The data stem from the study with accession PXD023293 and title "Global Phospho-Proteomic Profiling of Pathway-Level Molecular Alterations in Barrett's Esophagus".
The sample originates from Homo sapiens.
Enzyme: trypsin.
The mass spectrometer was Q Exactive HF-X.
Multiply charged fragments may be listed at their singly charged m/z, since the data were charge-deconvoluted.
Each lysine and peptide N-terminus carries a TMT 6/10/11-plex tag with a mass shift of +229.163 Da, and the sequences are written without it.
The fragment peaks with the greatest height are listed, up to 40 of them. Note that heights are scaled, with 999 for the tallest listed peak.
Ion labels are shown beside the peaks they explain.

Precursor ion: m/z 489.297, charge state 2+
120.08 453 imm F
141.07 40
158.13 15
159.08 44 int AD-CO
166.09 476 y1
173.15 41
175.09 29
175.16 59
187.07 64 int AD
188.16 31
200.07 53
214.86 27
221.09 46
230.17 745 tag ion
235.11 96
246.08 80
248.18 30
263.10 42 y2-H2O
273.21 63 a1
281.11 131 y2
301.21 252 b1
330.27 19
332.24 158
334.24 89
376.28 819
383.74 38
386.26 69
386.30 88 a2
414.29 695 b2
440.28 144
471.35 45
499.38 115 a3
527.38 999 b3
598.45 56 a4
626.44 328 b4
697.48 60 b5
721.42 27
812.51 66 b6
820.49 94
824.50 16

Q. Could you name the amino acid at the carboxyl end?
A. Phenylalanine [F].

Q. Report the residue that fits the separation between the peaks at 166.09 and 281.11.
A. It works out to 115.02, which fits aspartate (D) (residue mass 115.03).

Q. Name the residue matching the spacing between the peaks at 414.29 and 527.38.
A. The spacing comes out at 113.09. That corresponds to leucine or isoleucine (L/I), residue mass 113.08.

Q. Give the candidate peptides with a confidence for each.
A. ALLVADF (firm, 99%)

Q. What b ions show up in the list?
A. b1, b2, b3, b4, b5 and b6.

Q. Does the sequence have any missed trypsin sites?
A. Zero missed sites.